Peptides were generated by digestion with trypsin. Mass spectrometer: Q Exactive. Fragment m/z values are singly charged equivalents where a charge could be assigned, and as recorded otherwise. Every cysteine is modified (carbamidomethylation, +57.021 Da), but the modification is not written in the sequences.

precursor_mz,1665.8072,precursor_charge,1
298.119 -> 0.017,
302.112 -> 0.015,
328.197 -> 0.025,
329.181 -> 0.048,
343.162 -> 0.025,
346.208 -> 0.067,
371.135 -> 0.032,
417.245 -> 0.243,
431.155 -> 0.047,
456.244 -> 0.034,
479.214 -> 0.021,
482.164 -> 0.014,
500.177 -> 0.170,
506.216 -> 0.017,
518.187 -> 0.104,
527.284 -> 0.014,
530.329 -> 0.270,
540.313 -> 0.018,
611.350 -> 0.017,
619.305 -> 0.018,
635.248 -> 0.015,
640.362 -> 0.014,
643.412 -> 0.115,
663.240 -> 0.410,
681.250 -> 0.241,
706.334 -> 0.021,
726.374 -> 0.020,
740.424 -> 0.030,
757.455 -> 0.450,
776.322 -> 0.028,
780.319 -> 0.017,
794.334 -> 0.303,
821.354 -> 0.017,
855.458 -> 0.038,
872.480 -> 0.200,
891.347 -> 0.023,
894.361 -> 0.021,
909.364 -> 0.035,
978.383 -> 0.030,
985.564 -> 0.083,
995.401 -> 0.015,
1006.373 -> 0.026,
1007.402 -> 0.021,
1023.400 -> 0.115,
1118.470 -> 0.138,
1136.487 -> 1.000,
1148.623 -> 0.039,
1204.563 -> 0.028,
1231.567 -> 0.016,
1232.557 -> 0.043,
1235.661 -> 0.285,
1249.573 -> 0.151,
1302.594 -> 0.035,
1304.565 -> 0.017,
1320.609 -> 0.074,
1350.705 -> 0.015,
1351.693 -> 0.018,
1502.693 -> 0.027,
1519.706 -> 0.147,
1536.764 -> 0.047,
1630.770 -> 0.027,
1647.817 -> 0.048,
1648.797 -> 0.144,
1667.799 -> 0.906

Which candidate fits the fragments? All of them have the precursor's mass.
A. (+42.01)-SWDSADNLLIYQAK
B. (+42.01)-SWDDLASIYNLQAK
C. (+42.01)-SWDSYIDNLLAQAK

Answer: C
Match counts for b and y ions: 9 for A, 7 for B and 20 for C.

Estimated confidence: 0.99
Ion assignments: 346.21 [y3], 417.25 [y4], 530.33 [y5], 643.41 [y6], 757.46 [y7], 872.48 [y8], 985.56 [y9], 1148.62 [y10], 1235.66 [y11], 1536.76 [y13], 431.16 [b3], 518.19 [b4], 681.25 [b5], 794.33 [b6], 909.36 [b7], 1023.40 [b8], 1136.49 [b9], 1249.57 [b10], 1320.61 [b11], 1519.71 [b13], 328.20 [y3-18], 740.42 [y7-17], 855.46 [y8-17], 891.35 [b7-18], 1006.37 [b8-17], 1118.47 [b9-18], 1231.57 [b10-18], 1302.59 [b11-18], 302.11 [internal WD], 343.16 [internal IDN], 456.24 [internal IDNL], 479.21 [internal DSYI]